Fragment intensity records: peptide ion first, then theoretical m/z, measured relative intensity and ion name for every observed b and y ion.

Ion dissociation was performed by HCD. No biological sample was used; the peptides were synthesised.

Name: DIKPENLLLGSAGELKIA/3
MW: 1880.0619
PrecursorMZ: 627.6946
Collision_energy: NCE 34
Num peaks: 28
203.139 424 y2
229.118 225 b2
331.234 346 y3
349.179 109 b6^2
351.213 19 y7^2
357.213 38 b3
394.729 19 y8^2
405.721 278 b7^2
444.318 195 y4
462.263 161 b8^2
479.782 37 y10^2
518.805 53 b9^2
547.316 36 b10^2
573.361 46 y5
583.309 124 b5
630.382 390 y6
697.352 599 b6
701.419 160 y7
719.383 26 b14^2
788.451 210 y8
810.436 999 b7
845.473 515 y9
896.514 58 b17^2
923.520 478 b8
958.557 283 y10
1036.604 57 b9
1071.641 42 y11
1093.625 23 b10

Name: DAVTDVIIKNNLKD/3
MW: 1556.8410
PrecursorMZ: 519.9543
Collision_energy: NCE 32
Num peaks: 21
134.045 147 y1
187.071 999 b2
262.140 428 y2
286.140 178 b3
366.206 34 y6^2
375.224 36 y3
422.748 67 y7^2
479.290 152 y8^2
489.267 59 y4
528.824 265 y9^2
586.338 214 y10^2
603.310 211 y5
636.862 963 y11^2
686.396 462 y12^2
721.914 36 y13^2
731.405 430 y6
827.451 28 b8
844.489 603 y7
957.573 396 y8
1056.641 63 y9
1171.668 64 y10

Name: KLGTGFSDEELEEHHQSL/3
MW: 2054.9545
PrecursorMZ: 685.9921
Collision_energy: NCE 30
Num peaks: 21
110.071 781 H immonium
132.102 712 y1
219.134 455 y2
242.186 434 b2
484.251 605 y4
496.743 200 y8^2
621.310 806 y5
691.377 184 b7
750.353 508 y6
786.862 228 b14^2
806.404 778 b8
828.860 280 y14^2
855.392 582 b15^2
879.384 912 y15^2
879.396 912 y7
907.895 999 y16^2
919.421 305 b16^2
935.447 592 b9
964.437 584 y17^2
992.480 594 y8
1064.490 849 b10

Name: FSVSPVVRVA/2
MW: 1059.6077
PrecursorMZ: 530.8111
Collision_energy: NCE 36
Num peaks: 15
189.123 6 y2
235.108 238 b2
272.184 3 y5^2
320.711 244 y6^2
334.176 14 b3
345.224 56 y3
364.227 34 y7^2
421.208 28 b4
444.293 143 y4
543.361 137 y5
640.414 999 y6
727.446 792 y7
826.515 287 y8
872.499 3 b8
913.547 197 y9

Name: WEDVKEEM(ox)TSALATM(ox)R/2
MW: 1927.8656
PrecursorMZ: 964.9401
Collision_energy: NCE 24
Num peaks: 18
423.202 292 y3
431.156 453 b3
494.239 431 y4
530.225 565 b4
607.323 261 y5
678.360 232 y6
700.331 505 y12^2
749.866 993 y13^2
765.392 290 y7
787.362 294 b6
807.379 999 y14^2
871.900 227 y15^2
1013.475 212 y9
1142.518 418 y10
1271.561 731 y11
1399.656 554 y12
1435.641 372 b12
1506.678 270 b13

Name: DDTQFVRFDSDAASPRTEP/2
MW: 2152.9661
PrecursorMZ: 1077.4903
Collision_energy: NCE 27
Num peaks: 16
599.315 62 y5
686.347 31 y6
757.384 21 y7
828.421 377 y8
862.405 17 b7
904.914 81 b16^2
955.437 20 b17^2
962.463 999 y17^2
1019.959 717 b18^2
1019.977 717 y18^2
1030.480 250 y10
1124.501 242 b9
1145.507 30 y11
1326.560 229 b11
1468.634 28 b13
1555.666 31 b14

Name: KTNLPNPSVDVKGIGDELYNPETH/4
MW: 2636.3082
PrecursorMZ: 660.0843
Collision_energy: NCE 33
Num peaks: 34
129.066 9 y2^2
156.077 976 y1
230.150 32 b2
242.114 220 y4^2
257.124 491 y2
299.135 52 y5^2
334.690 18 b6^2
344.193 41 b3
380.667 28 y6^2
386.167 89 y3
426.732 18 b8^2
437.209 27 y7^2
457.277 334 b4
483.220 999 y4
533.780 14 b10^2
554.330 51 b5
583.314 24 b11^2
597.263 396 y5
668.373 431 b6
675.872 40 b13^2
732.414 34 b14^2
736.854 17 y13^2
760.326 272 y6
760.925 16 b15^2
818.439 106 b16^2
843.902 22 y15^2
852.457 58 b8
873.410 42 y7
882.960 164 b17^2
893.436 20 y16^2
939.502 75 b18^2
1066.553 59 b10
1165.621 81 b11
1293.716 19 b12

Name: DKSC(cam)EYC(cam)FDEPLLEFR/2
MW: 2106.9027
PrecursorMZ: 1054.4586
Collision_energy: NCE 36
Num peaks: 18
175.119 230 y1
244.129 253 b2
322.187 543 y2
331.161 146 b3
451.230 225 y3
491.192 40 b4
564.314 166 y4
620.234 44 b5
677.398 37 y5
774.451 999 y6
783.298 32 b6
903.493 759 y7
1018.520 303 y8
1165.589 349 y9
1205.424 31 b9
1325.620 448 y10
1488.683 224 y11
1617.725 94 y12